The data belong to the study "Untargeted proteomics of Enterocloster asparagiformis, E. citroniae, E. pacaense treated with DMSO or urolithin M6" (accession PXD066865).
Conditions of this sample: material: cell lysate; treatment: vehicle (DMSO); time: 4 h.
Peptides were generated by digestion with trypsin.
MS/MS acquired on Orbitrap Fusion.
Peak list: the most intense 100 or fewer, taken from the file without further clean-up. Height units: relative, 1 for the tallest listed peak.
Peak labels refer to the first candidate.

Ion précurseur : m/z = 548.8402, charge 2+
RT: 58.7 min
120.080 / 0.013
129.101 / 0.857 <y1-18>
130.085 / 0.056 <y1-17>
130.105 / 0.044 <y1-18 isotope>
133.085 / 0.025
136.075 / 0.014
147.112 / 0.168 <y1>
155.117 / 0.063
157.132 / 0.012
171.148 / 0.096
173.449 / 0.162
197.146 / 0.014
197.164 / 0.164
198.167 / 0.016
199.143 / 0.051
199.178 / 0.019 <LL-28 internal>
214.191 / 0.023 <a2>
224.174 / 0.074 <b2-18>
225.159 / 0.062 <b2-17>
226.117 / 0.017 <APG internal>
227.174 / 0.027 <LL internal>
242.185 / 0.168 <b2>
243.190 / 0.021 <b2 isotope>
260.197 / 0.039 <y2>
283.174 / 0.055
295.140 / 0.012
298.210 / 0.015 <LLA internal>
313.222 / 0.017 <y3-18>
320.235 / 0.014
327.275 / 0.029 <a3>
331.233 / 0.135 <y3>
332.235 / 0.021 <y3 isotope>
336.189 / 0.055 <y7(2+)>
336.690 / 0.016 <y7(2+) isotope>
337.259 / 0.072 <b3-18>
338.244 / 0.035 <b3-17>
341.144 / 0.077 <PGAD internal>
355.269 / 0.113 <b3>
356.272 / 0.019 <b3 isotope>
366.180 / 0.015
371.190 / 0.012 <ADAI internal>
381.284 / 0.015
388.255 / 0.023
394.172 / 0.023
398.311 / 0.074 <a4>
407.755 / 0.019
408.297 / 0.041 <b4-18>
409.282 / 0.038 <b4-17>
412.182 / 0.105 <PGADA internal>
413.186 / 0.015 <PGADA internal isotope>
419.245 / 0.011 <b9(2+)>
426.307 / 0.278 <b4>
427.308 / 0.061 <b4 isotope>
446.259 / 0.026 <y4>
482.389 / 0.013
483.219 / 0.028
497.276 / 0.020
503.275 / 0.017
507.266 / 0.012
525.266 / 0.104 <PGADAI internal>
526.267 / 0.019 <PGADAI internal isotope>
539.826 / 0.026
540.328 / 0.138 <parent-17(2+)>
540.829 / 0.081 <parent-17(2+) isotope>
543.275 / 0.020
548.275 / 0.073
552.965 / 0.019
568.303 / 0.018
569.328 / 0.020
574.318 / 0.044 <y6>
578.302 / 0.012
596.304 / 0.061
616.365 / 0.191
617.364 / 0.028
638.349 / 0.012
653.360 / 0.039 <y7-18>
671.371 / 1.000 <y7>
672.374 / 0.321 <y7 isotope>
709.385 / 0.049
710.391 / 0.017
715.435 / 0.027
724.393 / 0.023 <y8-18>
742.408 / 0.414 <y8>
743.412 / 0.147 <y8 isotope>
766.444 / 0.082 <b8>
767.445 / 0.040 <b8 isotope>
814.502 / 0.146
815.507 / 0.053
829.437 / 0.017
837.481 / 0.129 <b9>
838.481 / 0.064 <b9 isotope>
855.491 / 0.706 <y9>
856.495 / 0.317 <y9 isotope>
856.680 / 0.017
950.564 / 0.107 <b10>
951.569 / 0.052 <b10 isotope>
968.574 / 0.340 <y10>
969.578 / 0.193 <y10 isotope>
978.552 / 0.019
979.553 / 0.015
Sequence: KLLAPGADAIK
Probability: 99%
Also possible: nothing close
Mods: none; Formula: C50H89N13O14; Calculated monoisotopic mass: 1095.6652 Da; Precursor error: +0.6 ppm; Bond coverage: 9 of 10; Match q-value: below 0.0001